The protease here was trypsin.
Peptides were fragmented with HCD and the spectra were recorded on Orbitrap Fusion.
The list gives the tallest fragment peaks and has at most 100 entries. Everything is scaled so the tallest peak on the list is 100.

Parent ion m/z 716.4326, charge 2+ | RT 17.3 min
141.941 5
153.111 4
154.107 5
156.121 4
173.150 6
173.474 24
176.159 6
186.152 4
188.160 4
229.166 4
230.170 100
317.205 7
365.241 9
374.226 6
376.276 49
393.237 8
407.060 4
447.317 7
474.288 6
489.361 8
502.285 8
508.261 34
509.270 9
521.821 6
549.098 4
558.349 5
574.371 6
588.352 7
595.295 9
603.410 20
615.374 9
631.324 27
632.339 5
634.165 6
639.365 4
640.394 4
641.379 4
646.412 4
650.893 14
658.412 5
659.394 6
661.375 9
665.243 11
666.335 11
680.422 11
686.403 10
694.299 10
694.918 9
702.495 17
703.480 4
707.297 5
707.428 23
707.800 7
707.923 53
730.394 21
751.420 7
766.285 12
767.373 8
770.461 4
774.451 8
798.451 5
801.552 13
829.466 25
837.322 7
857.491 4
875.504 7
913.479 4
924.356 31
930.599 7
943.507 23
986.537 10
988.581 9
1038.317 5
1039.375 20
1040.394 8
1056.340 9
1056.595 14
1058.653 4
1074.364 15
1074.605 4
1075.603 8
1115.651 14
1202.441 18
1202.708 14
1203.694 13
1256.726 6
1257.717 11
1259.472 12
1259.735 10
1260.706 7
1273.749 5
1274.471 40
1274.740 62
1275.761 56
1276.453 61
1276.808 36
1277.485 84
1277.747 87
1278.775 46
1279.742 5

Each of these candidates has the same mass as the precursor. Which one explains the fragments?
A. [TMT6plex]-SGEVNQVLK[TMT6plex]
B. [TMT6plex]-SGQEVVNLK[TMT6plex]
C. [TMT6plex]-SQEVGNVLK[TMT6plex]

B. In terms of matched b and y ions, the counts are 8 for A, 15 for B and 7 for C.

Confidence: near certain
Explained peaks:
230.170 → whole tag
317.205 → b1
374.226 → b2
376.276 → y1
474.288 → a3
489.361 → y2
502.285 → b3
603.410 → y3
631.324 → b4
707.428 → prec-H2O^2
707.923 → prec-NH3^2
730.394 → b5
801.552 → y5
829.466 → b6
930.599 → y6
943.507 → b7
1056.595 → b8
1058.653 → y7
1115.651 → y8